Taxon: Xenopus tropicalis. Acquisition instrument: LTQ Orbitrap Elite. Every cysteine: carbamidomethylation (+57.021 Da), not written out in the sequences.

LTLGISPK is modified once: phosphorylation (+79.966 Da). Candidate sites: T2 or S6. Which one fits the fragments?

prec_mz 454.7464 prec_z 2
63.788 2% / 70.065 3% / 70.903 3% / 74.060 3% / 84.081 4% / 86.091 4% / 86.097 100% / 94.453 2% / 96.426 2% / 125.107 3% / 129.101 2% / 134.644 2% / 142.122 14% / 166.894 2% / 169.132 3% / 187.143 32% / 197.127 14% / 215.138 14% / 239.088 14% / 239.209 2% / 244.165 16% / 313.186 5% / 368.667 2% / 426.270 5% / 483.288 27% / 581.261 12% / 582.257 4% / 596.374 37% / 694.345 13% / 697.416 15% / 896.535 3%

The fragment evidence, b2 at 215.138, y5 at 581.261 and y6 at 694.345, agrees with S6 but not with T2. LTLGIS[Phospho]PK, with S6 as the site.

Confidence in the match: confident, 99%
Assignments:
  244.165 y2
  581.261 y5
  694.345 y6
  215.138 b2
  129.101 y1-H2O
  313.186 y3-H3PO4
  426.270 y4-H3PO4
  483.288 y5-H3PO4
  596.374 y6-H3PO4
  697.416 y7-H3PO4
  197.127 b2-H2O
  187.143 a2
  70.065 Imm-P
  74.060 Imm-T
  84.081 Imm-K-NH3
  86.097 Imm-L/I
  582.257 y5 M+1